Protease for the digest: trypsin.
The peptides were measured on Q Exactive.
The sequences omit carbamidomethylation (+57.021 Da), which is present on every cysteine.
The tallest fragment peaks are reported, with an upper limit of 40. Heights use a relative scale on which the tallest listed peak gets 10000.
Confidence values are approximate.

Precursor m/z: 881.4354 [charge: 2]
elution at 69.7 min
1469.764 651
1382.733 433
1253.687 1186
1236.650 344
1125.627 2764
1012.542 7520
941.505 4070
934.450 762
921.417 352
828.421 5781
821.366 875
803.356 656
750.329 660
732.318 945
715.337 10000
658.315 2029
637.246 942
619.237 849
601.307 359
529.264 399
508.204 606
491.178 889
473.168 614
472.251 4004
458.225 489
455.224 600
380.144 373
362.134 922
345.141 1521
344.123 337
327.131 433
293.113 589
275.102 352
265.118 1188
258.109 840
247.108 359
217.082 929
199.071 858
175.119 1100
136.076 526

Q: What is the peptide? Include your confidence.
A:
* EYSEQIALLGGEPAER 99%

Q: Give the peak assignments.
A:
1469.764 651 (y14)
1382.733 433 (y13)
1253.687 1186 (y12)
1236.650 344 (y12-NH3)
1125.627 2764 (y11)
1012.542 7520 (y10)
941.505 4070 (y9)
934.450 762 (b8)
921.417 352 (none)
828.421 5781 (y8)
821.366 875 (b7)
803.356 656 (b7-H2O)
750.329 660 (b6)
732.318 945 (b6-H2O)
715.337 10000 (y7)
658.315 2029 (y6)
637.246 942 (b5)
619.237 849 (b5-H2O)
601.307 359 (none)
529.264 399 (none)
508.204 606 (int YSEQ)
491.178 889 (b4-H2O)
473.168 614 (none)
472.251 4004 (y4)
458.225 489 (int SEQI)
455.224 600 (y4-NH3)
380.144 373 (b3)
362.134 922 (b3-H2O)
345.141 1521 (int SEQ)
344.123 337 (none)
327.131 433 (int SEQ-H2O)
293.113 589 (b2)
275.102 352 (b2-H2O)
265.118 1188 (a2)
258.109 840 (int EQ)
247.108 359 (none)
217.082 929 (int SE)
199.071 858 (int SE-H2O)
175.119 1100 (y1)
136.076 526 (imm. Y)

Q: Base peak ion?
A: m/z 715.337 is assigned as y7, that is, the last 7 residues (GGEPAER), charge 1+.

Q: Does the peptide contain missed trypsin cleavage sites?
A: Missed sites: 0.